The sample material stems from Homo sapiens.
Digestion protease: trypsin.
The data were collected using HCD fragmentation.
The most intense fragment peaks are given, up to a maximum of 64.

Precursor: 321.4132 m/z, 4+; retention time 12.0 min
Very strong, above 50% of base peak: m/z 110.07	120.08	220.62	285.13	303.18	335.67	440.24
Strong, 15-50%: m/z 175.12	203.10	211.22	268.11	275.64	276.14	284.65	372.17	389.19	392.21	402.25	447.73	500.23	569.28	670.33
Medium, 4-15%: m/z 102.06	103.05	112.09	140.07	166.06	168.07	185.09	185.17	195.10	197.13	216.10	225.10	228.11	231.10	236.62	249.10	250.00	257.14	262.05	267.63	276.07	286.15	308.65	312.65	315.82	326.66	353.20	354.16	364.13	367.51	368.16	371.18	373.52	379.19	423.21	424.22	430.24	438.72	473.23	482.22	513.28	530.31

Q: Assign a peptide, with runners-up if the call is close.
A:
  FHSQLTEHQR | 99%

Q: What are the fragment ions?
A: 335.67 y5^2, 440.24 y3, 120.08 F immonium, 285.13 b2, 110.07 H immonium, 220.62 y3^2, 303.18 y2, 569.28 y4, 175.12 y1, 276.14 y4-H2O^2, 203.10 internal TE-CO, 284.65 y9^4, 372.17 b3, 447.73 y7-NH3^2, 670.33 y5, 392.21 y6^2, 500.23 b4, 286.15 y2-NH3, 354.16 b3-H2O, 231.10 internal TE, 326.66 y5-H2O^2, 257.14 a2, 482.22 b4-H2O, 102.06 E immonium, 225.10 internal HS, 379.19 y9^3, 368.16 internal TEH, 216.10 internal SQ, 112.09 R-NH3 immonium, 423.21 y3-NH3